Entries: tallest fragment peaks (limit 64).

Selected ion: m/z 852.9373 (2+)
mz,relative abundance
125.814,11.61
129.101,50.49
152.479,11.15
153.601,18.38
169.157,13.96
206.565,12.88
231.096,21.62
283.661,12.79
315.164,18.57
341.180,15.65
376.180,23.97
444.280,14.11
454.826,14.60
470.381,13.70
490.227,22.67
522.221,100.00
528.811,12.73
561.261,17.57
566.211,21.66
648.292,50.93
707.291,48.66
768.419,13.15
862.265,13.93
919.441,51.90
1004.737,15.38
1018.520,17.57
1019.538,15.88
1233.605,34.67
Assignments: y3 (376.180) | y4 (490.227) | y5 (561.261) | y6 (648.292) | y9 (919.441) | y10 (1018.520) | y12 (1233.605) | y1-H2O (129.101) | b3-H2O (341.180) | b7-H2O (768.419) | SQV internal (315.164)
Best match: KTEISQVGTISANNDK
Match confidence: strong
PTMs: none
Chemical formula: C70H121N21O28
Calculated monoisotopic mass: 1703.8690 Da
Precursor mass error: -5.2 ppm
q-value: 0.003
Species: Nitrospira moscoviensis
Neutral mass: 1703.860 Da

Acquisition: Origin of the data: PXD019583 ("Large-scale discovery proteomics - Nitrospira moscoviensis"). Source species: Nitrospira moscoviensis. Soluble proteins: bead/sonication lysis, TCA precipitation, urea, DTT/IAM, trypsin, high pH RP fractionation (8 fractions). Membranes: French press, ultracentrifugation, DDM solubilisation, LysC/trypsin/chymotrypsin digests, Oasis HLB. Nano-LC DDA on Q Exactive Plus, duplicate injections. Sample details: run type: fraction series; strain: M-1; genome: NZ_CP011801.1; material: cells; medium: NOB mineral salts medium with nitrite; setting: membrane bioreactor, steady state; extract: soluble protein fraction, high pH reversed-phase fractionated; fraction: high pH fraction 2. Digestion was done with trypsin.